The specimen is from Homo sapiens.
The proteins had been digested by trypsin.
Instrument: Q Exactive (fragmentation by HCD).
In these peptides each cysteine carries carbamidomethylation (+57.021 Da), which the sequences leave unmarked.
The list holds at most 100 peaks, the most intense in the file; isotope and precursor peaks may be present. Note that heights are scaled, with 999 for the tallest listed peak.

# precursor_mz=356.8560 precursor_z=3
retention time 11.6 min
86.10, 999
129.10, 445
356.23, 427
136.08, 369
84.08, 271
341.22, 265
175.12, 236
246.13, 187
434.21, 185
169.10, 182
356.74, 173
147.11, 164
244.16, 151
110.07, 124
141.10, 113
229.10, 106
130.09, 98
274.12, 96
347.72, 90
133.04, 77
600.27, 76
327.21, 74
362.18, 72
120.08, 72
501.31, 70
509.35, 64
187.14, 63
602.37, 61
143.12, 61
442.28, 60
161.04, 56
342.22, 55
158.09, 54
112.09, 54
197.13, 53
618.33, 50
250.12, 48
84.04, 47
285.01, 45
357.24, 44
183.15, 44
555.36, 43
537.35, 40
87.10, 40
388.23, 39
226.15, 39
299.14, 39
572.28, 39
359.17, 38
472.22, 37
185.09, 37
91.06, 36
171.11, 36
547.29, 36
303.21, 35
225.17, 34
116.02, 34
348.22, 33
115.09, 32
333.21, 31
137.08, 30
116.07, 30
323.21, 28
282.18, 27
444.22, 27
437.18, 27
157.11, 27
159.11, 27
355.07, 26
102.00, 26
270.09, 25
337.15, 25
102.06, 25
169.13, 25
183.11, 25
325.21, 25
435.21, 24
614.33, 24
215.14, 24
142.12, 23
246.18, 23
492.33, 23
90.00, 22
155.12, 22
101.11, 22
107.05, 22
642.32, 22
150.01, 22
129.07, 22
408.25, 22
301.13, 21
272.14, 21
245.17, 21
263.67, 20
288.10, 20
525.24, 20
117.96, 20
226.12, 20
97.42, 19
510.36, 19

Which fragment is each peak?
y1+ +K 147.11 | y2+ +P 244.16 | y3+ +P 341.22 | y3++ 171.11 | b2+ +CI 274.12 | b3+ +Y 437.18 | y1-H2O+ 129.10 | y1-NH3+ 130.09 | y2-H2O+ 226.15 | y3-H2O+ 323.21 | a1+ 133.04 | a2+ 246.13 | immonium K-NH3 84.08 | immonium L/I 86.10 | immonium K 101.11 | immonium Y 136.08 | immonium L/I 13C 87.10 | immonium Y 13C 137.08 | y2+ 13C 245.17 | y3+ 13C 342.22

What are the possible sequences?
CIYYKPPK
Certainty: confident

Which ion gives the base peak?
Identity of m/z 86.10: immonium L/I - the immonium ion of leucine or isoleucine.

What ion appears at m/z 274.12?
m/z 274.12 is due to b2+, that is, the first 2 residues (CI), charge 1+.

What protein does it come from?
Leukocyte-associated immunoglobulin-like receptor 1 (LAIR1, Q6GTX8), residues 101 to 108.

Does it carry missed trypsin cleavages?
None.